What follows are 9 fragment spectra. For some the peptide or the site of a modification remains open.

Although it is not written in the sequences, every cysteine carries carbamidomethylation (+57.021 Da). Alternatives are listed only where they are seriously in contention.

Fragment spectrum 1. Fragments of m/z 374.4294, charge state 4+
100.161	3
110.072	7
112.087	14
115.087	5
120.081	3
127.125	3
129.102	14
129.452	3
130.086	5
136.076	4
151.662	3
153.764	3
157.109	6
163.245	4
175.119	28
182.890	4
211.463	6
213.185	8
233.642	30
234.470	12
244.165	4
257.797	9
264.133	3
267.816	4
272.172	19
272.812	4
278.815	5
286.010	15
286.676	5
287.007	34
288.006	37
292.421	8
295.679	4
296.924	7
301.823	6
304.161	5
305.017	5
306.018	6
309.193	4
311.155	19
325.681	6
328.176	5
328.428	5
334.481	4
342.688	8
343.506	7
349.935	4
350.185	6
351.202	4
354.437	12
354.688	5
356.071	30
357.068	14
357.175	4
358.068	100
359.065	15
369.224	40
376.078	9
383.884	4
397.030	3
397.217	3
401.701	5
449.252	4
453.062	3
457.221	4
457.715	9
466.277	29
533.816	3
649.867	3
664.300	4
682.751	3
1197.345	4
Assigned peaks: no assignments
Interpretation: none found

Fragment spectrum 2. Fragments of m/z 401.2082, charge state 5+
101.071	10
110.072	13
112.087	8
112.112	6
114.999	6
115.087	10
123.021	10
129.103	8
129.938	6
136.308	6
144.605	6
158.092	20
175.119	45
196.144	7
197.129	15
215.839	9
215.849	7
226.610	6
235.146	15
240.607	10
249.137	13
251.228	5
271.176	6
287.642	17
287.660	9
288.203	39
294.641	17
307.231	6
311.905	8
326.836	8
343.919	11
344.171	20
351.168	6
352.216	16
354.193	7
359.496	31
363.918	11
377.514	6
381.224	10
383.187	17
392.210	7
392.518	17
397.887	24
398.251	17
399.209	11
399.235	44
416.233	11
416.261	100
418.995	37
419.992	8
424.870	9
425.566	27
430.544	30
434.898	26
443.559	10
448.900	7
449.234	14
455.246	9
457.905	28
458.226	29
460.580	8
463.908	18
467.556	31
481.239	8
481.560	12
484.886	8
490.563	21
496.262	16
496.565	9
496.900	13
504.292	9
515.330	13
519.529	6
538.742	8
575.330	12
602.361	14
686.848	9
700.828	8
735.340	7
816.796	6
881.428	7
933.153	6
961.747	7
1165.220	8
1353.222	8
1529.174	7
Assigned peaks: 101.07 = imm. Q | 110.07 = imm. H | 112.09 = imm. R-NH3 | 144.61 = y(2)²⁺ | 158.09 = y(1)-NH3 | 175.12 = y(1) | 240.61 = b(3)²⁺ | 271.18 = y(2)-NH3 | 288.20 = y(2) | 359.50 = b(8)³⁺ | 392.52 = b(9)³⁺ | 398.25 = y(3)-H2O | 399.24 = y(3)-NH3 | 416.26 = y(3) | 424.87 = b(10)³⁺ | 467.56 = b(11)³⁺ | 496.57 = b(12)³⁺ | 496.90 = b(12)³⁺+i | 515.33 = y(4) | 538.74 = b(8)²⁺ | 602.36 = y(5) | 700.83 = b(11)²⁺ | 735.34 = b(12)-H2O²⁺
Interpretation: RRS(ph)TSHDRVPQSVQIR (prob. 50%); RRSTS(ph)HDRVPQSVQIR (prob. 25%); RRST(ph)SHDRVPQSVQIR (prob. 25%)

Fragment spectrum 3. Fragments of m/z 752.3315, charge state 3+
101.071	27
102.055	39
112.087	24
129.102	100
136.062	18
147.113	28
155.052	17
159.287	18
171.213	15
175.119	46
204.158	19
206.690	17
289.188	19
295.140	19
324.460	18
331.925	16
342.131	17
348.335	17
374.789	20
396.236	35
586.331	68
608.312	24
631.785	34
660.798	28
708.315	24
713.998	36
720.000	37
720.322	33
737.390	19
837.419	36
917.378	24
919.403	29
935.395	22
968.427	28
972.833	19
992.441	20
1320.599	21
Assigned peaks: no assignments
Interpretation: none found

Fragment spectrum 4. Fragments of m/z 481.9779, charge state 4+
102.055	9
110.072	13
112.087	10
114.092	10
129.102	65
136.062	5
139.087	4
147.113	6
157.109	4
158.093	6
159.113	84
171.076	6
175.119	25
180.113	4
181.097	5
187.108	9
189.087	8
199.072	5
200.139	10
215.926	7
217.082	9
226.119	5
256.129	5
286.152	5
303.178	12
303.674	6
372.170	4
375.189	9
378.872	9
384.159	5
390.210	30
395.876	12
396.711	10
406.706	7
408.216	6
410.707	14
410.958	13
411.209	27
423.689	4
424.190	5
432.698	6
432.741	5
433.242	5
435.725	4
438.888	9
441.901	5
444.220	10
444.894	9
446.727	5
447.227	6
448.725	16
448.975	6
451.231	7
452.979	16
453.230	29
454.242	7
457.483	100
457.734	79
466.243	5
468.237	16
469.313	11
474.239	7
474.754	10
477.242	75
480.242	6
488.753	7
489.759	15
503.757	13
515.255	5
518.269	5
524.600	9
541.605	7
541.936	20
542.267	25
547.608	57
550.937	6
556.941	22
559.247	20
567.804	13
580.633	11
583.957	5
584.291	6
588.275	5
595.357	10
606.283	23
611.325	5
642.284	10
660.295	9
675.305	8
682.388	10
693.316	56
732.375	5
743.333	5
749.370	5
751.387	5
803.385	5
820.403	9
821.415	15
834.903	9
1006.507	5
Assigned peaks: 102.06 = imm. E | 110.07 = imm. H | 112.09 = imm. R-NH3 | 157.11 = y(1)-H2O | 158.09 = y(1)-NH3 | 159.11 = a(2) | 175.12 = y(1) | 187.11 = b(2) | 189.09 = SE-CO internal | 199.07 = SE-H2O internal | 200.14 = AK internal | 217.08 = SE internal | 256.13 = b(3)-H3PO4 | 286.15 = y(2)-NH3 | 303.18 = y(2) | 390.21 = y(3) | 411.21 = y(7)²⁺ | 438.89 = y(11)³⁺ | 446.73 = y(8)²⁺ | 457.48 = prec-H3PO4⁴⁺ | 457.73 = prec-H3PO4⁴⁺+i | 466.24 = EHAK internal | 468.24 = b(8)-H3PO4²⁺ | 477.24 = y(4) | 503.76 = b(9)-H3PO4²⁺ | 515.26 = y(9)²⁺ | 524.60 = y(13)³⁺ | 567.80 = b(10)-H3PO4²⁺ | 588.28 = y(5)-H2O | 606.28 = y(5) | 611.33 = b(11)-H3PO4²⁺ | 675.31 = y(6)-H2O | 693.32 = y(6) | 821.42 = y(7) | 1006.51 = b(9)-H3PO4
Interpretation: SVS(ph)KEREHAKSESSQR (prob. 70%); S(ph)VSKEREHAKSESSQR (prob. 25%)

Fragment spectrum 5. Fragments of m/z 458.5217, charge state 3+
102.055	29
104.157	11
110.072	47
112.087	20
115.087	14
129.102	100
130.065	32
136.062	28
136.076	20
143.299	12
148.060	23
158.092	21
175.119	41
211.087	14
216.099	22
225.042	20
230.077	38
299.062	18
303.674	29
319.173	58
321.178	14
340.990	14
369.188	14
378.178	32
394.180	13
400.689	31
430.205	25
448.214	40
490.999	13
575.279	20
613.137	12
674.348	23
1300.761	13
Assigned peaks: no assignments
Interpretation: no reliable match

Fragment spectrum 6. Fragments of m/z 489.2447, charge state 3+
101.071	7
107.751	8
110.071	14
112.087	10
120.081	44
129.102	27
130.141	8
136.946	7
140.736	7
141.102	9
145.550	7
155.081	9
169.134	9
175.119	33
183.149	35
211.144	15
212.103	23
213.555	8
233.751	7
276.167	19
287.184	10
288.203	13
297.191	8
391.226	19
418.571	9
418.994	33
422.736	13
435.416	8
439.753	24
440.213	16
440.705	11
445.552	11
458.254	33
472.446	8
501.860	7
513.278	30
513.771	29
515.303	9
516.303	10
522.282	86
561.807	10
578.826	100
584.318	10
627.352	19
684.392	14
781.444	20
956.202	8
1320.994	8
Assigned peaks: 101.07 = imm. Q | 112.09 = imm. R-NH3 | 175.12 = y(1) | 212.10 = b(3) | 276.17 = y(2) | 422.74 = y(7)-H3PO4²⁺ | 458.25 = y(8)-H3PO4²⁺ | 522.28 = y(9)-H3PO4²⁺ | 578.83 = y(10)-H3PO4²⁺ | 627.35 = y(11)-H3PO4²⁺
Interpretation: GGPLQALTRES(ph)TR (prob. 70%); GGPLQALT(ph)RESTR (prob. 25%)

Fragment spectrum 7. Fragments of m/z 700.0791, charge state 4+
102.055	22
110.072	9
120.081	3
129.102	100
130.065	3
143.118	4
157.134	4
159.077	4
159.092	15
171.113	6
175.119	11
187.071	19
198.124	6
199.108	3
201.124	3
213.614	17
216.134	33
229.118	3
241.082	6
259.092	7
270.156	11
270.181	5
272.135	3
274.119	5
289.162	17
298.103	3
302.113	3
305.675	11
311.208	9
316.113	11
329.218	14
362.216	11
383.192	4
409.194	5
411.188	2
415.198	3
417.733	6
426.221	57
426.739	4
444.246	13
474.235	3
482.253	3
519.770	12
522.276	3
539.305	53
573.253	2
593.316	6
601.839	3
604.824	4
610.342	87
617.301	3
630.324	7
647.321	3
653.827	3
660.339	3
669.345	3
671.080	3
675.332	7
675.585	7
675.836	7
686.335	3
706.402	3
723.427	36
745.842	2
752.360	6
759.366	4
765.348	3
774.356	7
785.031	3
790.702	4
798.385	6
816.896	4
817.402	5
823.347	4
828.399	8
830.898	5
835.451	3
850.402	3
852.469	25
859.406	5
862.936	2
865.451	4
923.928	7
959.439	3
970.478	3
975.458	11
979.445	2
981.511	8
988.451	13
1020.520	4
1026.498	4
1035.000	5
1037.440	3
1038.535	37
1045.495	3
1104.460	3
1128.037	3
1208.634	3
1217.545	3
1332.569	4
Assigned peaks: no assignments
Interpretation: no peptide assigned

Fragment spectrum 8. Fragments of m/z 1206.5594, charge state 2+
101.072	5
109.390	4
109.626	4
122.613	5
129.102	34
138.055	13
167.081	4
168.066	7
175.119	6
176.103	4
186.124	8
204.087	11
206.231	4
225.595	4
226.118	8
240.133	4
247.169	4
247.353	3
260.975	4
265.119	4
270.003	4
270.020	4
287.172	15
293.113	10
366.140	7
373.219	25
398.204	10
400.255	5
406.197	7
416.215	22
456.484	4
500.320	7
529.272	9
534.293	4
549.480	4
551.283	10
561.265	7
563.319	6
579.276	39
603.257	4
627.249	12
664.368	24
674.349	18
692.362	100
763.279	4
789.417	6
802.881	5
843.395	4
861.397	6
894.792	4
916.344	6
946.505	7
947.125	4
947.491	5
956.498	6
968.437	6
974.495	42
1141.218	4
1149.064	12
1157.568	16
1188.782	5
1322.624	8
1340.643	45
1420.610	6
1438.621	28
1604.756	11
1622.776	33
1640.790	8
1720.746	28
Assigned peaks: no assignments
Interpretation: unassigned

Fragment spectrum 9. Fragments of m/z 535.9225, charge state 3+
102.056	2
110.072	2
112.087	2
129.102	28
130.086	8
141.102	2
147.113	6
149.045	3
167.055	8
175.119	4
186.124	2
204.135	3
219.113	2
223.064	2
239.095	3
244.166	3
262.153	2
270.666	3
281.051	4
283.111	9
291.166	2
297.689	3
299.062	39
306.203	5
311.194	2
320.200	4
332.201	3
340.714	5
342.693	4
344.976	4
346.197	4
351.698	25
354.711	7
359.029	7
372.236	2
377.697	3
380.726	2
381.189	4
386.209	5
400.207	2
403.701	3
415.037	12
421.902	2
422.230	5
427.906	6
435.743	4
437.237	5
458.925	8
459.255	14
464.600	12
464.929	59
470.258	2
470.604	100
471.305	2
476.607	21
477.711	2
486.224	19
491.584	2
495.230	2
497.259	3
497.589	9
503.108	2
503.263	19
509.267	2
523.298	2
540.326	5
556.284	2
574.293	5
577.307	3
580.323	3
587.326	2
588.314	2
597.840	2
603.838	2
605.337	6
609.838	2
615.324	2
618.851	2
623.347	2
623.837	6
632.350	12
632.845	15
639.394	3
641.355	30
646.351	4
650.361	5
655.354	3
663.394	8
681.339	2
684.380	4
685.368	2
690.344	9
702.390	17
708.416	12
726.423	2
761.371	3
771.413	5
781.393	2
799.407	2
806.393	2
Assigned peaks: 112.09 = imm. R-NH3 | 129.10 = y(1)-H2O | 130.09 = y(1)-NH3 | 147.11 = y(1) | 186.12 = y(2)-H2O | 204.14 = y(2) | 270.67 = b(5)-H3PO4²⁺ | 291.17 = y(3) | 320.20 = b(6)-H3PO4²⁺ | 342.69 = y(7)-H2O²⁺ | 351.70 = y(7)²⁺ | 372.24 = b(3) | 386.21 = y(8)-H3PO4²⁺ | 403.70 = b(7)-H3PO4²⁺ | 435.74 = y(9)-H3PO4²⁺ | 471.31 = b(4) | 503.26 = prec-H3PO4³⁺ | 540.33 = b(5)-H3PO4 | 556.28 = PGRTSG internal | 587.33 = y(6)-H2O | 588.31 = y(6)-NH3 | 605.34 = y(6) | 639.39 = b(6)-H3PO4 | 681.34 = b(13)-H3PO4²⁺ | 684.38 = y(7)-H2O | 685.37 = y(7)-NH3 | 690.34 = y(13)-H3PO4²⁺ | 702.39 = y(7) | 771.41 = y(8)-H3PO4 | 806.39 = b(7)-H3PO4
Interpretation: KSRVS(ph)VS(ph)PGRTSGK (prob. 98%)
Precursor error: +1.2 ppm

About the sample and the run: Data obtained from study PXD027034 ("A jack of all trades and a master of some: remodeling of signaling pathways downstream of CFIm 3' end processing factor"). Sample from Homo sapiens. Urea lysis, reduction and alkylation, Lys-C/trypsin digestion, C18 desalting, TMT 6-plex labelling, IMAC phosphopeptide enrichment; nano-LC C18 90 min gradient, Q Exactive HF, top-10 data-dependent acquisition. The instrument in this experiment was Q Exactive HF.